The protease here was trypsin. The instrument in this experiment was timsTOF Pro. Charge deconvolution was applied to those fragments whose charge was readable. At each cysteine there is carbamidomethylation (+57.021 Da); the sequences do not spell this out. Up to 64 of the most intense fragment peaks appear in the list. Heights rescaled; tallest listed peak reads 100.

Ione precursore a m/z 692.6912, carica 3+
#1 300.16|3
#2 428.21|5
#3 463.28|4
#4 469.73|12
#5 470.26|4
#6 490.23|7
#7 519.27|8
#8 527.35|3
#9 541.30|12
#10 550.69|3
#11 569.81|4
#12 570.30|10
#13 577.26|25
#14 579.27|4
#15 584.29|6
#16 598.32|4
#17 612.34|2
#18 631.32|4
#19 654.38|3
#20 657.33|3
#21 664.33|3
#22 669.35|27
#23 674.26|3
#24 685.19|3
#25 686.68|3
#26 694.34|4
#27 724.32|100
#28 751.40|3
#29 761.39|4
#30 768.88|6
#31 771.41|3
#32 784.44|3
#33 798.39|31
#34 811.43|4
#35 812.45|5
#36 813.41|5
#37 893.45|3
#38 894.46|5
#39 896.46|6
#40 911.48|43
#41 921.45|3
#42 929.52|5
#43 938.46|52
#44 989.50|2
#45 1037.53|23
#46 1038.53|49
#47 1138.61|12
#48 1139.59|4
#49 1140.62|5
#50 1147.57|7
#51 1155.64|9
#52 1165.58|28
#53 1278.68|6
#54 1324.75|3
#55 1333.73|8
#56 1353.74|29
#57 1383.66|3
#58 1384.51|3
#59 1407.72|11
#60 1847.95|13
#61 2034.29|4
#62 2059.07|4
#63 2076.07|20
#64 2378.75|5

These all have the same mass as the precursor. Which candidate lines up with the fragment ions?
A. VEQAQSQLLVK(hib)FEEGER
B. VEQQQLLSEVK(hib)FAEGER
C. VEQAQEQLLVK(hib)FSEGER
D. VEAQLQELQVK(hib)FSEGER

D = VEAQLQELQVK(hib)FSEGER. Series b and y, matched ions: 3 for A, 2 for B, 10 for C and 18 for D.

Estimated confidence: 0.90
Assignments: 300.16 b(3)+, 428.21 b(4)+, 469.73 y(7)++, 470.26 internal ELQV, 490.23 y(4)+, 519.27 y(8)++, 541.30 b(5)+, 577.26 y(5)+, 669.35 b(6)+, 686.68 prec-H2O+++, 724.32 y(6)+, 798.39 b(7)+, 894.46 b(8)-NH3+, 911.48 b(8)+, 938.46 y(7)+, 1037.53 y(8)+, 1038.53 prec++, 1138.61 b(10)+, 1147.57 y(9)-H2O+, 1165.58 y(9)+, 1278.68 y(10)+, 1407.72 y(11)+, 1847.95 y(15)+, 2076.07 prec+